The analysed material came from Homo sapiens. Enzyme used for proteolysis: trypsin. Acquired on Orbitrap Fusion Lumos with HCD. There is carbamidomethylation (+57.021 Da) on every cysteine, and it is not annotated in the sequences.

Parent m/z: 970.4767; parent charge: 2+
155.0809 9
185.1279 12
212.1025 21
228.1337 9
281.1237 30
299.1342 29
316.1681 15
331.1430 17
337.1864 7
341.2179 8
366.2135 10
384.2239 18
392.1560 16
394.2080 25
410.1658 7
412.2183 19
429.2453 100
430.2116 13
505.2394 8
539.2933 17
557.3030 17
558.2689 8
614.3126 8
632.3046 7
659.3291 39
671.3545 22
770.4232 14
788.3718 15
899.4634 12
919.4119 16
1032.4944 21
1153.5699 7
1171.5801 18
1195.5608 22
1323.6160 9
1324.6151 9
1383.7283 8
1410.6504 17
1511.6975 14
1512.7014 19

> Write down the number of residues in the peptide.
Number of residues: 17.

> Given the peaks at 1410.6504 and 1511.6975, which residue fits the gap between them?
Gap of 101.0471 observed, consistent with residue mass 101.0477 for threonine (T).

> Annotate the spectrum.
659.3291 [y6], 788.3718 [y7], 919.4119 [y8], 1032.4944 [y9], 1195.5608 [y10], 1323.6160 [y11], 1410.6504 [y12], 1511.6975 [y13], 185.1279 [b2], 316.1681 [b3], 228.1337 [int(GLG)], 331.1430 [int(CGL)], 1324.6151 [y11 M+1], 1512.7014 [y13 M+1]

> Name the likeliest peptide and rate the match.
ALMLTSQYLMEPCGLGR
Posterior probability: 0.99

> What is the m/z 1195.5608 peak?
The m/z 1195.5608 peak is y10, meaning the last 10 residues (YLMEPCGLGR), charge 1+.

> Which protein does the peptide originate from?
StAR-related lipid transfer protein 8 (STARD8, Q92502), residues 957 to 973.

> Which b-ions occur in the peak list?
b2 and b3.

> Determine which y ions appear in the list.
y6, y7, y8, y9, y10, y11, y12 and y13.